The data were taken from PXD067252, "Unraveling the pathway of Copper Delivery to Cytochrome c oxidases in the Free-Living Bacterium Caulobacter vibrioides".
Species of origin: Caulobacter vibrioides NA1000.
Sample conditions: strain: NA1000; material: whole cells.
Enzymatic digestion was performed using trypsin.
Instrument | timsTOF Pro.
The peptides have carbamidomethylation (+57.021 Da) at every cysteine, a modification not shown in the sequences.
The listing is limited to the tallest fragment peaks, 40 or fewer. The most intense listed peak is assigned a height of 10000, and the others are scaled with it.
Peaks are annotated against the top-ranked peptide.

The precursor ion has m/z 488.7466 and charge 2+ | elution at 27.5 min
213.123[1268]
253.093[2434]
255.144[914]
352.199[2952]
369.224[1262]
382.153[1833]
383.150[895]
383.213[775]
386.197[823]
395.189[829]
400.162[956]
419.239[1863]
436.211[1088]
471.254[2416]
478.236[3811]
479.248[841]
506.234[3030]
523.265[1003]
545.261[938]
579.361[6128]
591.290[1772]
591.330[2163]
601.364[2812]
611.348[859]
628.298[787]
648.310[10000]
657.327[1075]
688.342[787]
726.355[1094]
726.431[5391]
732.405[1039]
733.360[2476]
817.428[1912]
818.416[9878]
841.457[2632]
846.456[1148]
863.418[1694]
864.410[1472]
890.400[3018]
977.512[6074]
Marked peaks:
419.239	y3
591.290	y5
648.310	y6
818.416	y8
386.197	b5
Likeliest peptide: SAGLGGDMIR (90%)
Mods: none
Molecular formula: C39H69N13O14S
Calculated monoisotopic mass: 975.4808 Da
Error: -2.2 ppm
Cleavages seen: 4 of 9
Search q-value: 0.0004
Protein match: Putative acyl-CoA synthetase CCNA_01223 (CCNA_01223, A0A0H3C605)
Position in protein: 302-311
Taxon: Caulobacter vibrioides